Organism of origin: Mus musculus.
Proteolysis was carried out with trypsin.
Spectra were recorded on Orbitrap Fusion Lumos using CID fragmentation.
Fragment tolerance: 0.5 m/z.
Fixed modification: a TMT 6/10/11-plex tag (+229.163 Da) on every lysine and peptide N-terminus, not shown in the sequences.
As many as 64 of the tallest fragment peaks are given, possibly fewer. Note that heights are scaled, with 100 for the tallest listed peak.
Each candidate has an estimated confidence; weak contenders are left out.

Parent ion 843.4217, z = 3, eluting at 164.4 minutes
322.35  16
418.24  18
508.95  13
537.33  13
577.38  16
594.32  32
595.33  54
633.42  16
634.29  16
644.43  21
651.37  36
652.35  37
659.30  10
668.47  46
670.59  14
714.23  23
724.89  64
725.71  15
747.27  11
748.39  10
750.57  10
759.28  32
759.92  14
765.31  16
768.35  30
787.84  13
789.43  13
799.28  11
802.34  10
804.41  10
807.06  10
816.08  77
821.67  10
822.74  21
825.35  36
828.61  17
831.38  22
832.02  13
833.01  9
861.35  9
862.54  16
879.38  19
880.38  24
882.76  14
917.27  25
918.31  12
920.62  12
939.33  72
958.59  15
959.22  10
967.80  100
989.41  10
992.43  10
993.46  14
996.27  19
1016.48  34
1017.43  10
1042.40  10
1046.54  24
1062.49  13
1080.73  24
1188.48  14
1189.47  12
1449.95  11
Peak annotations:
322.35: y2
595.33: y5
652.35: y6
765.31: y7
880.38: y8
993.46: y9
418.24: b2
644.43: b4
1016.48: b8
1188.48: b10
668.47: b11++
724.89: b12++
768.35: b13++
825.35: b14++
882.76: b15++
939.33: b16++
967.80: b17++
996.27: b18++
1046.54: b19++
1062.49: y10-H2O
659.30: b11-H2O++
759.28: b13-H2O++
816.08: b14-H2O++
958.59: b17-H2O++
1017.43: b8 iso1
1189.47: b10 iso1
Assignment: STPEGSEVGDFLSLDLGGTN(+0.98)FR (prob. 75%) or STPEGSEVGDFLSLDLGGTNFR with an M+1 precursor (prob. 15%)
Either deamidation, or the instrument picked a heavier isotope.
Protein: Hexokinase-4 (Gck, P52792); Species: Mus musculus; Observed mass: 2527.243 Da